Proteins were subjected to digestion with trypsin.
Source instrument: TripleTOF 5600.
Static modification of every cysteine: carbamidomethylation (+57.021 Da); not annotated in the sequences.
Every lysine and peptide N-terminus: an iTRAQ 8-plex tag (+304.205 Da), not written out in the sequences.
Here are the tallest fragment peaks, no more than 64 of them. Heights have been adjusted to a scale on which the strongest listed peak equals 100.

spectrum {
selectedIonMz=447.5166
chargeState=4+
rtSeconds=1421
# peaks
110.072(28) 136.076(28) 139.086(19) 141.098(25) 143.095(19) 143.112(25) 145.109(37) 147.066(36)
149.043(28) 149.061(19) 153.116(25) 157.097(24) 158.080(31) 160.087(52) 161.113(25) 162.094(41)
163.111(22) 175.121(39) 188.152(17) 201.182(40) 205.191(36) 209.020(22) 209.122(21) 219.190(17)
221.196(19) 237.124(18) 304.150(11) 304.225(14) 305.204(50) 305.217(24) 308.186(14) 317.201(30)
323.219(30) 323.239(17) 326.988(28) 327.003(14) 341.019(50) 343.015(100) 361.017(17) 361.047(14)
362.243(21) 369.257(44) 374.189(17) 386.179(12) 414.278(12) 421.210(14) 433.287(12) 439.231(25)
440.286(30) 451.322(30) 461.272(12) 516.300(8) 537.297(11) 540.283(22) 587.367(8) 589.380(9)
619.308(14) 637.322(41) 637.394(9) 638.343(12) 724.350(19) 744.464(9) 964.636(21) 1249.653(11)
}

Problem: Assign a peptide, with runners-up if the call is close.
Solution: KINVSPTTYR (0.99)

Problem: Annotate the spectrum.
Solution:
136.076: imm. Y
175.121: y1
369.257: b1^2
439.231: y3
540.283: y4
619.308: y5-H2O
637.322: y5
724.350: y6
964.636: b3

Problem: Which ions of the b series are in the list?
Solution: b1 and b3.

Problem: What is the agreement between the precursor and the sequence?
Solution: The error is -10.6 ppm relative to the theoretical m/z of 447.5213.

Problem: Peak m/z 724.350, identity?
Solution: m/z 724.350 is assigned as y6, that is, the last 6 residues (SPTTYR), charge 1+.